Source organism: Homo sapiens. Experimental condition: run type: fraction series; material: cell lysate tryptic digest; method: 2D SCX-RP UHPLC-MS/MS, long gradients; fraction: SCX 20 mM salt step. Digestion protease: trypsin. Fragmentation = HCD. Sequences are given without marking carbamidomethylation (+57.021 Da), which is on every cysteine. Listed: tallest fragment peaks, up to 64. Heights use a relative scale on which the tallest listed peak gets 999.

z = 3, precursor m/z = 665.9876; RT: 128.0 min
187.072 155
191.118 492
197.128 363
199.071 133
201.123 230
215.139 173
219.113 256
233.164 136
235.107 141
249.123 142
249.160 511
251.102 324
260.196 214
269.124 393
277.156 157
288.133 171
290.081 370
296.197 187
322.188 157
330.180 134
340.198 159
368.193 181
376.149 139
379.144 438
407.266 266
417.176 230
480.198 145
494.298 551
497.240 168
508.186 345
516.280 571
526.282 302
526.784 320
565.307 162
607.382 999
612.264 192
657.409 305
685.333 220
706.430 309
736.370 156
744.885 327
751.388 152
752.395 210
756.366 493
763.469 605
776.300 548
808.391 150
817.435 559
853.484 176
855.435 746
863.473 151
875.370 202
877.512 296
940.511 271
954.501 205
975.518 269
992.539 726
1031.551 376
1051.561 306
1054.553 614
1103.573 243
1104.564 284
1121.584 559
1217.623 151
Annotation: y2 = 260.196, y3 = 407.266, y4 = 494.298, y5 = 607.382, y7 = 763.469, y9 = 992.539, y10 = 1121.584, y14²⁺ = 744.885, b2 = 219.113, b3 = 379.144, b4 = 508.186, b7 = 776.300, b8 = 875.370, y9-NH3 = 975.518, y10-H2O = 1103.573, y10-NH3 = 1104.564, y14-NH3²⁺ = 736.370, a2 = 191.118, internal-PGN = 269.124, internal-PGNV = 368.193
Best candidate: AFCEPGNVENN[+0.9840]GVLSFIK, probability 0.50; else AFCEPGNVEN[+0.9840]NGVLSFIK, probability 0.45
The peaks do not settle the modification site.
Taxon: Homo sapiens